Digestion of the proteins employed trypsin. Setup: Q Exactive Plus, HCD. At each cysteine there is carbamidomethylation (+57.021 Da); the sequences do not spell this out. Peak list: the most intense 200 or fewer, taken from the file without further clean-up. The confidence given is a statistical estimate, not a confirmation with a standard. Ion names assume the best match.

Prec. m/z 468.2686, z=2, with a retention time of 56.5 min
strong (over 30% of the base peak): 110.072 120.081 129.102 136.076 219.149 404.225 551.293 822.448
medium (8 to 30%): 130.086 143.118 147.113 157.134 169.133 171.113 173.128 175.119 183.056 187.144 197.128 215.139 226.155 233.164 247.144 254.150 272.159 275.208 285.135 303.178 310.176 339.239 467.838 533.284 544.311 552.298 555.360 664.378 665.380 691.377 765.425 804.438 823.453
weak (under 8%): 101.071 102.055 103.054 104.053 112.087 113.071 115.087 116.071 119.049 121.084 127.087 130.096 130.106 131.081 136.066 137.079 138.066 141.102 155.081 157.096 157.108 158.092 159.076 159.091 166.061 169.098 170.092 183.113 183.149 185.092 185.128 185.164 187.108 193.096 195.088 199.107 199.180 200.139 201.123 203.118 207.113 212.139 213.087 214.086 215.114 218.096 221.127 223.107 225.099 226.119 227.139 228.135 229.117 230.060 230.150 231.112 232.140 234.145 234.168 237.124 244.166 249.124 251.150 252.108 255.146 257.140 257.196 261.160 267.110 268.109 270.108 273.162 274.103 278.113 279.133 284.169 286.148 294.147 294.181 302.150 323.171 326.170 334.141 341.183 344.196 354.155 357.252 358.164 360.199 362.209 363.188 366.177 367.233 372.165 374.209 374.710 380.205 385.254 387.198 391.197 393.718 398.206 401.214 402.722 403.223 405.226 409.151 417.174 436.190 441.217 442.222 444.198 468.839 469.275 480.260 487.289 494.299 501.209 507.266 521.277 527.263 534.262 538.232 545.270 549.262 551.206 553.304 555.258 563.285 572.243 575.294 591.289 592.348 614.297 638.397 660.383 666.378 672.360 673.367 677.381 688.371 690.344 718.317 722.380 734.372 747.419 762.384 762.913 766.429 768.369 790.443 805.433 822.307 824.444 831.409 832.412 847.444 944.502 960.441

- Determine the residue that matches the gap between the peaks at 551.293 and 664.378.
  A gap of 113.085 fits leucine or isoleucine (L/I), residue mass 113.084.

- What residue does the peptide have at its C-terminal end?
  The residue is arginine (R).

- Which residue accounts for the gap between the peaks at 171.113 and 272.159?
  Difference 101.046, in line with threonine (T) (residue mass 101.048).

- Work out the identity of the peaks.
  175.119: y1 +R, 232.140: y2 +G, 303.178: y3 +A, 404.225: y4 +T, 551.293: y5 +F, 664.378: y6 +L, 765.425: y7 +T, 822.448: y8 +G, 171.113: b2 +LG, 272.159: b3 +T, 157.108: y1-H2O, 158.092: y1-NH3, 215.114: y2-NH3, 286.148: y3-NH3, 387.198: y4-NH3, 533.284: y5-H2O, 534.262: y5-NH3, 747.419: y7-H2O, 374.209: y7-H2O(2+), 804.438: y8-H2O, 402.722: y8-H2O(2+), 254.150: b3-H2O, 367.233: b4-H2O, 143.118: a2, 244.166: a3, 187.144: int. TL-CO, 197.128: int. TL-H2O, 215.139: int. TL, 221.127: int. FT-CO, 231.112: int. FT-H2O, 233.164: int. LF-CO, 249.124: int. FT, 261.160: int. LF, 344.196: int. TLF-H2O, 362.209: int. TLF, 112.087: imm(R-NH3), 120.081: imm(F), 121.084: imm(F)+i, 234.168: int. LF-CO+i, 273.162: b3+i, 374.710: y7-H2O(2+)+i, 403.223: y8-H2O(2+)+i, 405.226: y4+i, 552.298: y5+i, 553.304: y5+2i, 665.380: y6+i, 666.378: y6+2i, 766.429: y7+i, 823.453: y8+i

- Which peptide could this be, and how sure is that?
  LGTLFTAGR 0.99
Another precursor seems to contribute: ASFHELYNMYK (3+, m/z 468.22): 147.113: y1, 159.076: b2, 310.176: y2, 441.217: y3, 555.258: y4, 572.243: b5, 831.409: y6